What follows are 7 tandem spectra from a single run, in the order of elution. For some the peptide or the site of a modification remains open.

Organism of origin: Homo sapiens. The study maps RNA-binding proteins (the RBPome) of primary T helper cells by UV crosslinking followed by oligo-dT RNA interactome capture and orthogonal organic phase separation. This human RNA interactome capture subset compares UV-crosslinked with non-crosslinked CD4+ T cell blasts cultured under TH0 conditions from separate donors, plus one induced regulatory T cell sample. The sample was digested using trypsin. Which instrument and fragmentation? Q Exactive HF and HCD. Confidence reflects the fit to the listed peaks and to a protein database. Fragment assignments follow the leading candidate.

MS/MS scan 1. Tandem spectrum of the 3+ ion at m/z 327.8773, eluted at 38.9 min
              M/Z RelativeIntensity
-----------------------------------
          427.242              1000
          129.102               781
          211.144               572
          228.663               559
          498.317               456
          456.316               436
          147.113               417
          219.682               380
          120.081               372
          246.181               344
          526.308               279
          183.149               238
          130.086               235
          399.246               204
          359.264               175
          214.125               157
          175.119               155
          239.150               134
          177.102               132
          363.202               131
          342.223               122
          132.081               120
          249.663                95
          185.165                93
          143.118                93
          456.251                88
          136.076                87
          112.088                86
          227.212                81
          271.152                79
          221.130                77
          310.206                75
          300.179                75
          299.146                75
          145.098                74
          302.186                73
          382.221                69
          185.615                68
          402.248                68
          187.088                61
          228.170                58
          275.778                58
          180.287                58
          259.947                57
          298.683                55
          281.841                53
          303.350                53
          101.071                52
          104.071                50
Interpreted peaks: 112.088 = imm(R-NH3), 129.102 = a1, 130.086 = y1-NH3, 147.113 = y1, 177.102 = b3-NH3++, 183.149 = PL-CO internal, 185.615 = b3++, 211.144 = PL internal, 214.125 = b4++, 228.170 = y2-H2O, 228.663 = y4++, 246.181 = y2, 271.152 = RGG internal, 342.223 = a3, 359.264 = y3, 399.246 = a4, 427.242 = b4, 456.316 = y4, 498.317 = a5, 526.308 = b5
Possible identities:
1. (+57.02)-VRGGVPLVK (0.65)

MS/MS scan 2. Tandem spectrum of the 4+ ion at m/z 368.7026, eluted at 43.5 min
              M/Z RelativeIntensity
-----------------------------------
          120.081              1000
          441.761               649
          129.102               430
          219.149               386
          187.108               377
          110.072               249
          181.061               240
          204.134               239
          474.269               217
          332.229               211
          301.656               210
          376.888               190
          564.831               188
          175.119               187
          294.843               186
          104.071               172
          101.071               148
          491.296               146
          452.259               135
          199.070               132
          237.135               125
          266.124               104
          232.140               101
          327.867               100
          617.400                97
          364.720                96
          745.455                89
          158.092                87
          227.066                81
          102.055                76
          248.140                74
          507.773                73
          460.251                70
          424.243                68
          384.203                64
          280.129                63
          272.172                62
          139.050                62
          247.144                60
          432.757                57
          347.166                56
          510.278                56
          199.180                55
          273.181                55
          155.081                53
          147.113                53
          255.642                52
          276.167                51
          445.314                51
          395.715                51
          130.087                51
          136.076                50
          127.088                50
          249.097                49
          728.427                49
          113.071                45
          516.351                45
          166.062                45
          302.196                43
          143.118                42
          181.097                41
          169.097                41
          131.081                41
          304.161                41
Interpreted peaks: 101.071 = imm(Q), 102.055 = a1, 110.072 = imm(H), 120.081 = imm(F), 129.102 = y1-H2O, 130.087 = y1-NH3, 147.113 = y1, 219.149 = VF-CO internal, 227.066 = b2-H2O, 237.135 = VH internal, 247.144 = VF internal, 266.124 = HQ internal, 294.843 = y7+++, 327.867 = y8+++, 332.229 = y2, 364.720 = y6-NH3++, 376.888 = y9+++, 384.203 = FVH internal, 432.757 = y7-H2O++, 441.761 = y7++, 445.314 = y3, 491.296 = y8++, 516.351 = y4, 564.831 = y9++, 617.400 = y5, 728.427 = y6-NH3, 745.455 = y6
Possible identities:
1. EDVFVHQTAIK(+57.02)K (0.70)

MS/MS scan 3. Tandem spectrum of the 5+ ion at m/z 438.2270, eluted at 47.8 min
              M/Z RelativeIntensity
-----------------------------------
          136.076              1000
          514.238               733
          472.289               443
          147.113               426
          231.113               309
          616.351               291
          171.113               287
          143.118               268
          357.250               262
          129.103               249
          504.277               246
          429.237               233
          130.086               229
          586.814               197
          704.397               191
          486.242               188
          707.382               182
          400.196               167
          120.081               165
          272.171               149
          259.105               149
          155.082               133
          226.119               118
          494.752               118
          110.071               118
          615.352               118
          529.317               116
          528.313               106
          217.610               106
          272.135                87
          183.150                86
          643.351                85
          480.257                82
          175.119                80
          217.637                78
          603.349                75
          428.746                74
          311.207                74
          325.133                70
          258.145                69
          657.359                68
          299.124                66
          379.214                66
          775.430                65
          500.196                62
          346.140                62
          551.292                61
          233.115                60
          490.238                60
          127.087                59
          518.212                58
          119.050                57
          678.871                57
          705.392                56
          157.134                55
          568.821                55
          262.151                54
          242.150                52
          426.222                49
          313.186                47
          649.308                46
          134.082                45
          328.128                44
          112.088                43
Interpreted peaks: 110.071 = imm(H), 112.088 = imm(R-NH3), 127.087 = PG-CO internal, 129.103 = y1-H2O, 130.086 = y1-NH3, 136.076 = imm(Y), 143.118 = VA-CO internal, 147.113 = y1, 155.082 = PG internal, 171.113 = VA internal, 226.119 = PGA internal, 242.150 = GAI internal, 258.145 = y2-H2O, 272.135 = b2, 313.186 = GAIA internal, 400.196 = b3, 426.222 = y7++, 429.237 = y11+++, 486.242 = y8-NH3++, 494.752 = y8++, 504.277 = y14+++, 514.238 = b4, 551.292 = y9++, 586.814 = y10++, 643.351 = y11++, 657.359 = y6, 678.871 = y12++, 707.382 = y13++
Possible identities:
1. RDQNYPGAIAIHH(+57.02)PNVAEK (0.80)
2. RDQNYPGAIAIH(+57.02)HPNVAEK (0.10)

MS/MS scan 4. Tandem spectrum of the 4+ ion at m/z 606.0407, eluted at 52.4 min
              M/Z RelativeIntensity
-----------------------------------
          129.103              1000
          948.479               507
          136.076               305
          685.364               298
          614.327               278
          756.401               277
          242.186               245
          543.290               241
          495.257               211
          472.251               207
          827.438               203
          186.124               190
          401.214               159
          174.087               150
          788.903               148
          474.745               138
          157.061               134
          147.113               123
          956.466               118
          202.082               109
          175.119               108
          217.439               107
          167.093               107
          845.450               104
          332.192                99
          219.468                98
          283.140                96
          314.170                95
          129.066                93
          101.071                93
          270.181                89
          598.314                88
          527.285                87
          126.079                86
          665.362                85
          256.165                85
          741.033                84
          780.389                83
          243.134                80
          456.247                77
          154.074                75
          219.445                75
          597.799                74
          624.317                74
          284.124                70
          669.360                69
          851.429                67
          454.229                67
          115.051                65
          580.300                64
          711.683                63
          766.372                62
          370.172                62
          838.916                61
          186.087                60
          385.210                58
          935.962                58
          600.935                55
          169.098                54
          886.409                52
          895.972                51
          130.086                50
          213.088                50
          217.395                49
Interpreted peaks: 101.071 = imm(Q), 129.103 = y1-H2O, 130.086 = y1-NH3, 136.076 = imm(Y), 147.113 = y1, 174.087 = a2, 202.082 = b2, 284.124 = PAD internal, 332.192 = y3, 454.229 = PADAV internal, 474.745 = y9++, 495.257 = y4, 624.317 = y12++, 665.362 = y6, 711.683 = y20+++, 780.389 = y7, 838.916 = y17++, 851.429 = y8, 935.962 = y18++, 948.479 = y9
Possible identities:
1. NSSYVH(+57.02)GGLDSNGKPADAVYGQK (0.60)
2. NSSYVHGGLD(+57.02)SNGKPADAVYGQK (0.10)

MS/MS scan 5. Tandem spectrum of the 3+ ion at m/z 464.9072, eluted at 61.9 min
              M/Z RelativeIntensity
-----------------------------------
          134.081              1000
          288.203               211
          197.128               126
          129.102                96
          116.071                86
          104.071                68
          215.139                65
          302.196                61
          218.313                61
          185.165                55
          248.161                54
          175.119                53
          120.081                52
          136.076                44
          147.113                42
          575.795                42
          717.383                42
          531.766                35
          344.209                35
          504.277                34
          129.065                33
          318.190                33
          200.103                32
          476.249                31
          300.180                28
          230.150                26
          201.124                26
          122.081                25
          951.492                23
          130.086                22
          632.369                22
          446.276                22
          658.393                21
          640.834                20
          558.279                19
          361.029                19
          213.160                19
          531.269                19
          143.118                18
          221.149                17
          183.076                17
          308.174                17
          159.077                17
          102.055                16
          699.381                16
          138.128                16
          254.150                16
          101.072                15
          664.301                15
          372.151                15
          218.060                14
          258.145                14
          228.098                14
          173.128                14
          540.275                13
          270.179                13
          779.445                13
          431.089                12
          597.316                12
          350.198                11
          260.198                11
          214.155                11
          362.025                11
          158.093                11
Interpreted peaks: 101.072 = imm(Q), 102.055 = a1, 120.081 = imm(F), 158.093 = y1-NH3, 175.119 = y1, 215.139 = a2, 288.203 = y2, 308.174 = y5-NH3++, 372.151 = AQD(+57.02) internal, 476.249 = y7++, 504.277 = y4, 531.269 = y8-H2O++, 531.766 = y8-NH3++, 540.275 = y8++, 575.795 = y9++, 632.369 = y5, 779.445 = y6, 951.492 = y7
Possible identities:
1. EIAQD(+57.02)FKTDLR (0.90)

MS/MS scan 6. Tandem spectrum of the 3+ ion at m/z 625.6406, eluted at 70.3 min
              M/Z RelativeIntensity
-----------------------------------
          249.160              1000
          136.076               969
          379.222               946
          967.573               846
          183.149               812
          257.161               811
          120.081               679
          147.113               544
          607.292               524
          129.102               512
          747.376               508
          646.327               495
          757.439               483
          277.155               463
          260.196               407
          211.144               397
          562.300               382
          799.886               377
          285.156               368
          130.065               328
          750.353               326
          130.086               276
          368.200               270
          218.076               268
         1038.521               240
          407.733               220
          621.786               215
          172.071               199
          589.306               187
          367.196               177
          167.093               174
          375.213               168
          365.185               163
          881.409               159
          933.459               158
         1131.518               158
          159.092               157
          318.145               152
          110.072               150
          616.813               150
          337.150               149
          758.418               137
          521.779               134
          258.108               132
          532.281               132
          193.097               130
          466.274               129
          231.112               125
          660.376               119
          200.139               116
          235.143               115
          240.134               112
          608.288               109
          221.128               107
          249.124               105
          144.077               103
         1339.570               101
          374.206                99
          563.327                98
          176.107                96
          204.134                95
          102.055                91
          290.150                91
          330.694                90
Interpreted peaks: no ion series assigned
Possible identities: unidentified

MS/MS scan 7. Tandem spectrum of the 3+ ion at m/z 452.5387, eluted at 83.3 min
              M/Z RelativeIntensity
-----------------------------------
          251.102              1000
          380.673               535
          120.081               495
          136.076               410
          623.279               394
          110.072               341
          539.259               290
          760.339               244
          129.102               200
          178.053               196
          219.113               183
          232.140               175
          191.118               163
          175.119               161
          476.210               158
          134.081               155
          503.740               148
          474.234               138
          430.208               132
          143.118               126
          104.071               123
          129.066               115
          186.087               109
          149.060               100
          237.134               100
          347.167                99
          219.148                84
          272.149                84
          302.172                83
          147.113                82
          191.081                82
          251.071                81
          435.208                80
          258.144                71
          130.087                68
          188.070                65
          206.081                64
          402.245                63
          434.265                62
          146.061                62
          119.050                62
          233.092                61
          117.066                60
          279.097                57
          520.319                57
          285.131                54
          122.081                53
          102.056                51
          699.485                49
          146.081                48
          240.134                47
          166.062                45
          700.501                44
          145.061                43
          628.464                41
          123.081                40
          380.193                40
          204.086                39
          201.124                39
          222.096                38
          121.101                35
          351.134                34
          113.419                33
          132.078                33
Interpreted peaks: 102.056 = imm(E), 110.072 = imm(H), 120.081 = imm(F), 136.076 = imm(Y), 175.119 = y1, 191.118 = AF-CO internal, 219.113 = AF internal, 237.134 = VH internal, 251.102 = a2, 279.097 = b2, 347.167 = y2, 380.673 = y5++, 430.208 = y6++, 476.210 = y3, 503.740 = y7++, 539.259 = y8++, 623.279 = y4, 760.339 = y5
Possible identities:
1. DYAFVHFED(+57.02)R (0.70)